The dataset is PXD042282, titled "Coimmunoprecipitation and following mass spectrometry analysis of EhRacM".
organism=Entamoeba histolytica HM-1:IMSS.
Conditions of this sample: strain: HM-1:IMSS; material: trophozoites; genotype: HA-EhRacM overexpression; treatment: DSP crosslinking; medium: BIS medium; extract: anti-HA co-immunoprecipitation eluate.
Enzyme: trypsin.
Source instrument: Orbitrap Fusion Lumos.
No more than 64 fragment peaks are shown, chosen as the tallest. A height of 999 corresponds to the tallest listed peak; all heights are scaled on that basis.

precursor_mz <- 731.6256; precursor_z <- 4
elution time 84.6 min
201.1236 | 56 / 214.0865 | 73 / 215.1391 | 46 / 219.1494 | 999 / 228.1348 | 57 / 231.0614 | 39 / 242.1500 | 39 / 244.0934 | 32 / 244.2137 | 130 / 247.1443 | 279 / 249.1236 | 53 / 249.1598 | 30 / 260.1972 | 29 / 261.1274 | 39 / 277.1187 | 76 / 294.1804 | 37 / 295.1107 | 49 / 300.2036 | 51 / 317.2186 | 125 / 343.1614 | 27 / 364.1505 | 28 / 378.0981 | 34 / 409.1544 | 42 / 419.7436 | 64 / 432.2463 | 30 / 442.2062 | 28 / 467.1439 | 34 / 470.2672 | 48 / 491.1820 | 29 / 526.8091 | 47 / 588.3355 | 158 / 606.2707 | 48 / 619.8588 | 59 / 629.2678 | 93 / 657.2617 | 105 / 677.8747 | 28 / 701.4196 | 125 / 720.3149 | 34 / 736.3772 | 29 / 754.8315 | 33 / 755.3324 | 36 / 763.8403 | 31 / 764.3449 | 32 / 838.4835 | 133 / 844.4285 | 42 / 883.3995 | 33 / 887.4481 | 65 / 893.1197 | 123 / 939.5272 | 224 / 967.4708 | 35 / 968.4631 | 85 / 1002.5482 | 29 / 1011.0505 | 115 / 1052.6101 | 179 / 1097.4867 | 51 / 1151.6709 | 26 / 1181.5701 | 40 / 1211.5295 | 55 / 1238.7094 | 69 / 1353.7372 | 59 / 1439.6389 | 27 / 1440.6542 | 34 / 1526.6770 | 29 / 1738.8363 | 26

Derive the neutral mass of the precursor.
2922.473 Da, the result of (m/z minus 1.00728) times 4.

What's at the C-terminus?
Lysine [K].

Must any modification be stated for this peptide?
No.

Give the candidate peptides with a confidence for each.
#1 FVFEENHPTIENLDSVLTHIGVDGIK (99%)

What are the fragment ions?
219.1494 (a2+) | 247.1443 (b2+) | 939.5272 (y9+) | 1052.6101 (y10+) | 588.3355 (y6+) | 838.4835 (y8+) | 317.2186 (y3+) | 701.4196 (y7+) | 893.1197 (y24+++) | 1011.0505 (y19++) | 277.1187 (int FE) | 1238.7094 (y12+) | 419.7436 (y8++) | 1353.7372 (y13+) | 619.8588 (y12++) | 228.1348 (int NL) | 249.1236 (int FE-CO) | 470.2672 (y9++) | 526.8091 (y10++) | 215.1391 (int TI) | 1440.6542 (b12-NH3+) | 244.0934 (int EN) | 432.2463 (y4+) | 260.1972 (y2+) | 343.1614 (int NLD) | 1151.6709 (y11+)

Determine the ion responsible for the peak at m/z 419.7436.
The signal at m/z 419.7436 is annotated y8++: the last 8 residues (HIGVDGIK), charge 2+.

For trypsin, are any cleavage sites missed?
None.